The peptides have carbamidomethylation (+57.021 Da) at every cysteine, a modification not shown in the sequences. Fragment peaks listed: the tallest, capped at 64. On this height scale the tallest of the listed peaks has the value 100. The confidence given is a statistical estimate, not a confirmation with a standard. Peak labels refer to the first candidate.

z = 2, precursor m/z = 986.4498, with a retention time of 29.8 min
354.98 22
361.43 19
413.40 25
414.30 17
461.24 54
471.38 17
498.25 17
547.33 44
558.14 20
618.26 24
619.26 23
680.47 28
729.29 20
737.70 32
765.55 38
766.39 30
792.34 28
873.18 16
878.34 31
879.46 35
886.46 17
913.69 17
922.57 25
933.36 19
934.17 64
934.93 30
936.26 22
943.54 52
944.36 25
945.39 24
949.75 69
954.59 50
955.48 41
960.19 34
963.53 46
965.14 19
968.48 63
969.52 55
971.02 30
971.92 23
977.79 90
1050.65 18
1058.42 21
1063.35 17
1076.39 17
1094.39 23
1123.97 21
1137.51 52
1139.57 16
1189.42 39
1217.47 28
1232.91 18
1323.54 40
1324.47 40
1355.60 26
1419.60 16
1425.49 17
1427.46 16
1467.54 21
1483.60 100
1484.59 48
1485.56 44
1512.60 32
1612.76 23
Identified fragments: y5 (547.33) | y6 +A (618.26) | y8 +LM[Oxidation] (878.34) | y11 +STA (1137.51) | y13 +GE (1323.54) | y14 +C (1483.60) | y15^2+ +V (792.34) | b12 (1094.39) | b15 +LM[Oxidation]A (1425.49) | b16 +S (1512.60) | b12-H2O (1076.39) | a6 (461.24) | prec-H2O^2+ (977.79) | y13 iso1 (1324.47) | y14 iso1 (1484.59)
Proposed sequence: GGGAFVCGESTALM[Oxidation]ASVEGR
Confidence: confident
Mods: oxidation on M14; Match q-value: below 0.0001; Measured neutral mass: 1970.885 Da; Stretches of unproven order: G1-F5, G8-E9, S10-A12, L13-M14, V17-R20

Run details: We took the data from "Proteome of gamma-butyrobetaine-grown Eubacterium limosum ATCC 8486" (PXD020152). The specimen is from Eubacterium limosum. The sample: strain: ATCC 8486; genome: CP019962.1; material: cells; treatment: gamma-butyrobetaine as growth substrate; dose: 50 mM; medium: defined anaerobic low salt medium. The digest was prepared with trypsin. Spectrometer: Orbitrap Fusion. Fragment tolerance: 0.5 m/z.